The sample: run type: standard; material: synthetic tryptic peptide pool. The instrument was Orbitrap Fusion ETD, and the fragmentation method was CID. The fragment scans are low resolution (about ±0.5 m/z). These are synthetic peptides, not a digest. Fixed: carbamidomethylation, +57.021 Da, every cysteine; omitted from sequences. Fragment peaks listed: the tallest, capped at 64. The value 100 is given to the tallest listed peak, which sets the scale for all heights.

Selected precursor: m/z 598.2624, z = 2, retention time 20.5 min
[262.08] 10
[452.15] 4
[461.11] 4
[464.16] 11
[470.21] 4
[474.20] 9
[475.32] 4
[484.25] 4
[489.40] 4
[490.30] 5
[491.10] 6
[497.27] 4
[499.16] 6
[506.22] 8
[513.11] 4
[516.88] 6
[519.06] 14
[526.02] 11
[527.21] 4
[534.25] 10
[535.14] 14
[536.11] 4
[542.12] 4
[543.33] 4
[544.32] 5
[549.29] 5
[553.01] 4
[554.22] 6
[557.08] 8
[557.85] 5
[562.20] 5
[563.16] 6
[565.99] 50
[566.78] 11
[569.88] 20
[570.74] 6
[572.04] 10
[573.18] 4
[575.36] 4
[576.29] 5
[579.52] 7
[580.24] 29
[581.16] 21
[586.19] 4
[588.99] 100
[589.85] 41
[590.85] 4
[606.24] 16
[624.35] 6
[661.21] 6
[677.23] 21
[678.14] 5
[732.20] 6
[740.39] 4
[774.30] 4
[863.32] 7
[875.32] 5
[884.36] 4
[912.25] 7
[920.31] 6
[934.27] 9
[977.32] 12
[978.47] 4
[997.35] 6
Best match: M[Oxidation]AGGWAAASDSR
Match confidence: 99%
PTMs: oxidation on M1 | Bonds covered: 8 of 11
Interpreted peaks:
y2: 262.08
y4: 464.16
a5: 491.10
b5: 519.06
y5: 535.14
y5 M+1: 536.11
a6: 562.20
parent-H2O++: 588.99
y6: 606.24
b7: 661.21
y7: 677.23
y7 M+1: 678.14
b8: 732.20
y8: 863.32
y9: 920.31
b10: 934.27
y10: 977.32
y10 M+1: 978.47